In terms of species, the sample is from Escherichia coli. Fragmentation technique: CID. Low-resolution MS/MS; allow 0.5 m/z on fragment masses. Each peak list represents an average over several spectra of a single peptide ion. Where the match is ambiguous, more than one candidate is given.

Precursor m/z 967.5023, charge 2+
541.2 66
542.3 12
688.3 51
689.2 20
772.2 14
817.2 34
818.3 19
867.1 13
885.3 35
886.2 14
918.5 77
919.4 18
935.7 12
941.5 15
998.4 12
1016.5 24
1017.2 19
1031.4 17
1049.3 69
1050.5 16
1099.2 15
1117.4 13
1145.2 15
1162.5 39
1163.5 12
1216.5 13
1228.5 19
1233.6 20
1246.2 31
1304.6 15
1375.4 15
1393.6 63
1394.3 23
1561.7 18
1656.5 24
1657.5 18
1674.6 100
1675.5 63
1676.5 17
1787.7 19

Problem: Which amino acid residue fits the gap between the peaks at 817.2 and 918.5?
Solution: The residue matching the gap of 101.3 is threonine (T), residue mass 101.0.

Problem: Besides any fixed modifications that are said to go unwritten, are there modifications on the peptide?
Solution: Yes, oxidation on M14.

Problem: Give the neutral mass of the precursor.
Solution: (m/z − 1.00728) × 2 = 1932.990 Da.

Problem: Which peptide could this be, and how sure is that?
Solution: ITDAASAAALMTEM[Oxidation]PAIIK
Estimated probability: 99%

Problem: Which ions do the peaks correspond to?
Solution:
mz,ion
1674.6,b17
918.5,y8
1049.3,y9
541.2,y5
1393.6,b14
1675.5,b17 M+1
688.3,y6
1162.5,y10
885.3,b10
817.2,y7
1246.2,b13
1016.5,b11
1656.5,b17-H2O
689.2,y6 M+1
1233.6,y11
1787.7,b18
1228.5,b13-H2O
818.3,y7 M+1
919.4,y8 M+1
1657.5,b17-H2O M+1
1561.7,b16
1031.4,y9-H2O
1050.5,y9 M+1
1304.6,y12
1375.4,b14-H2O or y13
772.2,b9
886.2,b10 M+1
1117.4,b12
1216.5,y11-NH3
542.3,y5 M+1
1163.5,y10 M+1
998.4,b11-H2O